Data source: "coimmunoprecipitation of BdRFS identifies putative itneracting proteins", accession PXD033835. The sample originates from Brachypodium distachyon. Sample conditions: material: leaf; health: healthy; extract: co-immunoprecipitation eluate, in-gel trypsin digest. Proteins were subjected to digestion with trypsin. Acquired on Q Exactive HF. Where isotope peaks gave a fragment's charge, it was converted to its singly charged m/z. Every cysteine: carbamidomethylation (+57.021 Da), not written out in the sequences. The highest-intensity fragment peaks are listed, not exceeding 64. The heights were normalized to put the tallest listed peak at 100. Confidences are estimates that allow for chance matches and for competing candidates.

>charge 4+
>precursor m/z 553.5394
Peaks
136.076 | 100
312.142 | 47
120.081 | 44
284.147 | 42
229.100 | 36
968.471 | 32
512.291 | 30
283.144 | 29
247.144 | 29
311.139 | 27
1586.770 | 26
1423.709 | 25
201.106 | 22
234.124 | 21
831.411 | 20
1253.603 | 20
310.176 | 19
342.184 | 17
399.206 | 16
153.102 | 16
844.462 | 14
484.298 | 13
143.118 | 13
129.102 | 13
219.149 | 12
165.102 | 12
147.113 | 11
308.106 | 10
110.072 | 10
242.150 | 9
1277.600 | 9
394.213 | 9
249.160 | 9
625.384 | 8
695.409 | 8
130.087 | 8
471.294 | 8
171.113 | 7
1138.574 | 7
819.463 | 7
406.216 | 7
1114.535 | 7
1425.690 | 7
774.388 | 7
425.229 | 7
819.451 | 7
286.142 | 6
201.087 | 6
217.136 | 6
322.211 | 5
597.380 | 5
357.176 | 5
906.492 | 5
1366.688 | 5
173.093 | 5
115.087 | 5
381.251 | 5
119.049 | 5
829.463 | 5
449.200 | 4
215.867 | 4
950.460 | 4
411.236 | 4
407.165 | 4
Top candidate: LGIPMIYGIDAVHGHNNVYK [near certain]
Modified residues: none
Precursor error: -1.0 ppm
Share of listed intensity explained: 46%
Observed mass: 2210.128 Da
Peak identities:
136.076 → Imm-Y
968.471 → y8
512.291 → b5
1586.770 → y14
1423.709 → y13
831.411 → y7
1253.603 → y11
310.176 → y2
342.184 → internal IPM
399.206 → internal GIPM
153.102 → b2-H2O
484.298 → a5
143.118 → a2
129.102 → y1-H2O
147.113 → y1
110.072 → Imm-H
130.087 → y1-NH3
171.113 → b2
1138.574 → y10
774.388 → y6
286.142 → internal GID
357.176 → internal GIDA
1366.688 → y12
381.251 → b4
449.200 → internal YGID